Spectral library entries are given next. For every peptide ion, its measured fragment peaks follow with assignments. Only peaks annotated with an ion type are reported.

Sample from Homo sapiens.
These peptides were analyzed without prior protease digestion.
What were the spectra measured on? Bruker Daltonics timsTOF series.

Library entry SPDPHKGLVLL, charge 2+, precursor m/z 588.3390
245.181 / 4 = y2, 300.114 / 4 = b3, 438.780 / 7 = y8^2, 533.313 / 4 = int(PHKGL), 632.382 / 17 = int(PHKGLV)
642.444 / 3 = y6, 662.322 / 4 = b6, 701.332 / 3 = b7-H2O, 719.353 / 7 = b7, 779.509 / 4 = y7
804.425 / 5 = a8, 814.407 / 4 = b8-H2O, 832.428 / 36 = b8, 876.551 / 28 = y8, 877.541 / 3 = y8 13C
903.498 / 18 = a9, 914.482 / 3 = b9-NH3, 931.496 / 74 = b9, 932.487 / 5 = b9 13C, 991.589 / 14 = y9
1016.579 / 26 = a10, 1044.580 / 56 = b10, 1088.638 / 10 = y10, 1175.672 / 100 = parent
ID confidence: 99%

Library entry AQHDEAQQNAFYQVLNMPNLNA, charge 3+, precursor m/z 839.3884
439.225 / 14 = int(PNLN), 454.689 / 5 = b8^2, 511.252 / 13 = y5-NH3, 528.273 / 51 = y5, 529.269 / 9 = y5 13C
538.216 / 5 = b10-H2O^2, 547.234 / 37 = b10^2, 659.311 / 12 = y6, 757.800 / 4 = b13-NH3^2, 773.358 / 12 = y7
780.319 / 22 = b7, 886.436 / 33 = y8, 908.386 / 13 = b8, 985.505 / 13 = y9, 1022.428 / 4 = b9
1113.573 / 4 = y10, 1212.532 / 14 = a11, 1223.508 / 7 = b11-NH3, 1240.522 / 48 = b11, 1386.568 / 12 = b12-NH3
1403.599 / 16 = b12, 1531.648 / 56 = b13, 1613.684 / 11 = b14-NH3, 1630.717 / 35 = b14, 1743.781 / 27 = b15
1857.845 / 22 = b16, 1988.885 / 100 = b17, 2199.984 / 35 = b19, 2296.043 / 14 = b20-NH3, 2313.047 / 90 = b20
2428.079 / 22 = y21-NH3
ID confidence: 99%